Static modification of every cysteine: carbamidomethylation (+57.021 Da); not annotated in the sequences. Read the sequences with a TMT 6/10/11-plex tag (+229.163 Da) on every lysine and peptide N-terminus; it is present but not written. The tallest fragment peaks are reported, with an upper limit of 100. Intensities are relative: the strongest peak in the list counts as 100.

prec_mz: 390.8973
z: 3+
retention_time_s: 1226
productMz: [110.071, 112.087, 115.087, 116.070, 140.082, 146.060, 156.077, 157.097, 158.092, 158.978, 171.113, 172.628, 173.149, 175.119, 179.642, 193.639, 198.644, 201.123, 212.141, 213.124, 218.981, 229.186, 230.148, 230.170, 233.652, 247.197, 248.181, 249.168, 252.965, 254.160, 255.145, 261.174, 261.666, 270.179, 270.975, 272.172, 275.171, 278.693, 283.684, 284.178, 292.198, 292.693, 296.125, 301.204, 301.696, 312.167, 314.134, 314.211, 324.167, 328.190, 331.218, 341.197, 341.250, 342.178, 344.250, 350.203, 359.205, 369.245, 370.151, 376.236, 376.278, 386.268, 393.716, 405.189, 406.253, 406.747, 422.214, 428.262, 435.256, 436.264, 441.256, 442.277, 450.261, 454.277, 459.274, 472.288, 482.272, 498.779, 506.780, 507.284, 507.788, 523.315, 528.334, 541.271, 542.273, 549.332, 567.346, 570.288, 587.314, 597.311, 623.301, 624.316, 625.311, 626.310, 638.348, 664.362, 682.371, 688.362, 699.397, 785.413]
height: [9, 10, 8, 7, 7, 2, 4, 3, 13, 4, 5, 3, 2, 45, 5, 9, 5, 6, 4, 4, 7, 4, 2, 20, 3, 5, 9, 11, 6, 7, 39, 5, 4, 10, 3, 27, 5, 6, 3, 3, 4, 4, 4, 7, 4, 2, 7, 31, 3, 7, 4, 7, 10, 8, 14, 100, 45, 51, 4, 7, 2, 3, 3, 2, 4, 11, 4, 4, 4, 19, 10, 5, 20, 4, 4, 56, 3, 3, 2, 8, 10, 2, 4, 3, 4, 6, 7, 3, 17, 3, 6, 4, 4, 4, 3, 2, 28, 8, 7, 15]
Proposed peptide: RPTDISPR (confidence 99%)
Molecular formula: C47[13C]4H88N15[15N]O15
Theoretical neutral mass: 1169.6720 Da
Mass error: -1.6 ppm
Explained intensity: 57%
Cleavages seen: 7 of 7
Source protein: CST complex subunit CTC1 (Ctc1, Q5SUQ9)
Species: Mus musculus
Order not fixed by the main ion series: none
Fragment assignments:
y1 +R: 175.119
y2 +P: 272.172
y3 +S: 359.205
y4 +I: 472.288
y5 +D: 587.314
y6 +T: 688.362
y7 +P: 785.413
b1 +R: 386.268
b1++: 193.639
b3++ +PT: 292.693
b4 +D: 699.397
b4++: 350.203
b5++ +I: 406.747
b6++ +S: 450.261
y1-NH3: 158.092
y2-H2O: 254.160
y2-NH3: 255.145
y3-H2O: 341.197
y3-NH3: 342.178
y4-H2O: 454.277
y5-NH3: 570.288
b2-NH3++: 233.652
b3-NH3: 567.346
b3-H2O++: 283.684
b3-NH3++: 284.178
b4-NH3: 682.371
b6-H2O++: 441.256
IS internal: 201.123
PTD-H2O internal: 296.125
PTD internal: 314.134
R-NH3 immonium: 112.087
intact tag: 230.170

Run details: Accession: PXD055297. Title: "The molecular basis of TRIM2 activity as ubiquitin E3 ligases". The study covers Homo sapiens and Mus musculus. Sample conditions: method: TMT isobaric labelling, high pH reversed-phase fractionation, nanoLC-MS/MS DDA; fraction: fraction 7. The sample was digested using trypsin. Fragmentation mode: HCD.